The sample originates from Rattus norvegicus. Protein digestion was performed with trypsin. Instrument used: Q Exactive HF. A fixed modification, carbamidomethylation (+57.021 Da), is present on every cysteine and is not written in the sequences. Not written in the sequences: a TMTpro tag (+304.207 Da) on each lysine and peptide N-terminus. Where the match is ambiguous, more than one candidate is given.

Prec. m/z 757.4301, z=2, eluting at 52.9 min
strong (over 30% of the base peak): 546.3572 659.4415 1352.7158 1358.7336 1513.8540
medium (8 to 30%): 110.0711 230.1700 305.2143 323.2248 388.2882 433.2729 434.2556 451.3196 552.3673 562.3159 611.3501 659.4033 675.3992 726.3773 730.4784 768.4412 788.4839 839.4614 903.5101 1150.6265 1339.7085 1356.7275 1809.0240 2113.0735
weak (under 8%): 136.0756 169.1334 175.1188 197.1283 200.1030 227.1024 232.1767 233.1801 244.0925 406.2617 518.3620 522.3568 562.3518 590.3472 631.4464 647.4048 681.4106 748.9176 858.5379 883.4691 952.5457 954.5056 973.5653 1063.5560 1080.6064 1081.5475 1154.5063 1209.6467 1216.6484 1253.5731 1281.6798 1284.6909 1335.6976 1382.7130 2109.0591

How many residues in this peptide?
Number of residues: 7.

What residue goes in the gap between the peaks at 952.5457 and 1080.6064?
Spacing 128.0607 -> glutamine (Q), residue mass 128.0586.

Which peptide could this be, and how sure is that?
EQLLDCK (confidence 0.99)

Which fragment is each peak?
intact tag (305.2143) | a1 (406.2617) | b1 (434.2556) | y1 (451.3196) | b2 (562.3159) | y2 (611.3501) | a3 (647.4048) | b3 (675.3992) | y3 (726.3773) | p-NH3(2+) (748.9176) | b4 (788.4839) | y4 (839.4614) | b5 (903.5101) | y5 (952.5457) | y6 (1080.6064) | p (1513.8540)